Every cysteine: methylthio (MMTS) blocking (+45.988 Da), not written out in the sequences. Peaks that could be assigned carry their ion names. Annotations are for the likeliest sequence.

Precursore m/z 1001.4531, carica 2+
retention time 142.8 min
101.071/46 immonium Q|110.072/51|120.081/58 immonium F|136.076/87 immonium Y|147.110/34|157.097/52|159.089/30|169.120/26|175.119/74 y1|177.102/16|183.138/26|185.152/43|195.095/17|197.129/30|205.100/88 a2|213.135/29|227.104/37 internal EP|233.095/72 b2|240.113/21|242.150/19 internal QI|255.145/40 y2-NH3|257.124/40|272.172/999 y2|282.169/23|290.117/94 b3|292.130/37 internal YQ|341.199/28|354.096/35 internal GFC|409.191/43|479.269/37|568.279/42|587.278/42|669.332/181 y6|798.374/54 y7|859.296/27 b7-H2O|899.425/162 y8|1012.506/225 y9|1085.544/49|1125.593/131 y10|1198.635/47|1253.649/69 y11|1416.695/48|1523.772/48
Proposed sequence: TMGFCYQILTEPNADPR, probability 0.90
Monoisotopic mass: 2000.8794 Da | Precursor error: +6.1 ppm | Intensity explained: 75% | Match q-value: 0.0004 | Source protein: Importin 7 (IPO7, A0A8V0ZGU8) | Position in protein: 411-427 | Protein's organism: Gallus gallus | Residues the ladder does not order: T1-M2, F4-Y6, P12-D15

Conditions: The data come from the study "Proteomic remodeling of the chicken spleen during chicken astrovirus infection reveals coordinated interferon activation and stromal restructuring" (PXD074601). Biological source: Gallus gallus. Recorded for this sample: strain: specific-pathogen-free White Leghorn; material: spleen; time: 4 days post-infection. Protein cleavage by trypsin. Analysis was carried out on Q Exactive.